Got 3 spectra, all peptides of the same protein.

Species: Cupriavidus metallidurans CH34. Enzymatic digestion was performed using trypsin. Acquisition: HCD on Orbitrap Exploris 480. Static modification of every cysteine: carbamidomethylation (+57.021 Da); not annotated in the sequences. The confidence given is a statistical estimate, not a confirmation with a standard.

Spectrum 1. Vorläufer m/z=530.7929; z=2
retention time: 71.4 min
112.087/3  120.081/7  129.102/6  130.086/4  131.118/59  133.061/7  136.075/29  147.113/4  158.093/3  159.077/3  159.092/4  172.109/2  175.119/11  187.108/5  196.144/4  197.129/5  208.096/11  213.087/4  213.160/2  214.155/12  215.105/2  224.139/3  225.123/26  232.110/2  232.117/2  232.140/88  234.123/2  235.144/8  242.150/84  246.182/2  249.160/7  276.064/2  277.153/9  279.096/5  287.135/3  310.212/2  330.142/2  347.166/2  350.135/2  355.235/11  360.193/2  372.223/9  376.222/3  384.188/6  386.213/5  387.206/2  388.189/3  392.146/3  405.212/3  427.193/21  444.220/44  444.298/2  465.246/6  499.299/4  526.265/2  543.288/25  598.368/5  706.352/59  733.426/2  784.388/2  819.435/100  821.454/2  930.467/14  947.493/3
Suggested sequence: LQLYVPDGR (confidence 99%)
Peak labels:
Imm-R-NH3: 112.087
Imm-Y: 136.075
y1-NH3+: 158.093
y1+: 175.119
int. VP: 197.129
int. PD: 213.087
a2+: 214.155
b2-H2O+: 224.139
b2-NH3+: 225.123
y2+: 232.140
b2+: 242.150
int. LY-CO: 249.160
int. LY: 277.153
y3-NH3+: 330.142
y3+: 347.166
b3+: 355.235
int. YVP: 360.193
int. LYV: 376.222
int. QLY: 405.212
y4-NH3+: 427.193
y4+: 444.220
y8-H2O++: 465.246
y5-NH3+: 526.265
y5+: 543.288
y6+: 706.352
y7+: 819.435
y8-NH3+: 930.467
y8+: 947.493

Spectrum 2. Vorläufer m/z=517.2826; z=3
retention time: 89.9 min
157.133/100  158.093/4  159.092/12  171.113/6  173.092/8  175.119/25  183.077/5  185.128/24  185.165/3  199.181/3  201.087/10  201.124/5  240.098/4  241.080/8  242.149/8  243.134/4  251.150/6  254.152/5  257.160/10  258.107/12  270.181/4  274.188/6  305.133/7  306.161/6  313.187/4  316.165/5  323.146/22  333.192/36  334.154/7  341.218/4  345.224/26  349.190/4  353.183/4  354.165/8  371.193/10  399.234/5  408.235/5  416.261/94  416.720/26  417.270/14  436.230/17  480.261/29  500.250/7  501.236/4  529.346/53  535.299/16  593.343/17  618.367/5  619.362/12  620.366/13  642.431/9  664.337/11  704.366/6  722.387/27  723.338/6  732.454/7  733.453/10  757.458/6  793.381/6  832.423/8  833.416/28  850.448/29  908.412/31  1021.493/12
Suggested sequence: GQHLVEEDLLAAVR (confidence 99%)
Peak labels:
a2+: 158.093
y1+: 175.119
int. AAV: 242.149
y2-NH3+: 257.160
y2+: 274.188
b3-H2O+: 305.133
b3+: 323.146
y3+: 345.224
y4-NH3+: 399.234
a4+: 408.235
y4+: 416.261
b4+: 436.230
y5+: 529.346
b5+: 535.299
y6+: 642.431
b6+: 664.337
y7+: 757.458
b7+: 793.381
b8+: 908.412
b9+: 1021.493
Another precursor seems to contribute: ALQEIFWK, 2+, precursor 517.79. Ions: b2+ 185.128, b3+ 313.187, y2+ 333.192, y3+ 480.261, y4+ 593.343, y5+ 722.387, y6+ 850.448

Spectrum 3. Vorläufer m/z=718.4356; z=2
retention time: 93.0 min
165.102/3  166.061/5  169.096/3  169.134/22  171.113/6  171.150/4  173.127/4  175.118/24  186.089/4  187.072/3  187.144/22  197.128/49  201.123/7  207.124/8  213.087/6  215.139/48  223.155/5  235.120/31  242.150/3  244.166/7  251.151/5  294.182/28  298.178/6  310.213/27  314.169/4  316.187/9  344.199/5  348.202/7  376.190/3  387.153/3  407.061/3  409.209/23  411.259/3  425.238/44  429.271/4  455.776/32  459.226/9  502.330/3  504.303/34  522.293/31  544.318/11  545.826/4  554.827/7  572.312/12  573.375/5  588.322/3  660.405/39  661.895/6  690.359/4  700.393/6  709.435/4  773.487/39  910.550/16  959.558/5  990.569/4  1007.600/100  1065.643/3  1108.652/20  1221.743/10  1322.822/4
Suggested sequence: ITITPHISALTLR (confidence 99%)
Peak labels:
int. IS-CO: 173.127
y1+: 175.118
a2+: 187.144
b2-H2O+: 197.128
int. IS: 201.123
int. PH-CO: 207.124
b2+: 215.139
int. HI-CO: 223.155
int. PH: 235.120
int. HI: 251.151
int. TIT-H2O: 298.178
b3-H2O+: 310.213
int. TIT: 316.187
int. PHI: 348.202
b4-H2O+: 411.259
b4+: 429.271
y8++: 455.776
y4+: 502.330
y9++: 504.303
y10-H2O++: 545.826
y10++: 554.827
y5+: 573.375
y6+: 660.405
y12++: 661.895
precursor-H2O++: 709.435
y7+: 773.487
y8+: 910.550
y9-NH3+: 990.569
y9+: 1007.600
y10+: 1108.652
y11+: 1221.743

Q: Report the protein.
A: 2-ketoacid reductase (ycdW, Q1LS72).

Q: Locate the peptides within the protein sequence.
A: LQLYVPDGR (3-11), GQHLVEEDLLAAVR (229-242), ITITPHISALTLR (271-283).

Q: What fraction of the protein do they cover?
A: 36 of 313 residues (12%).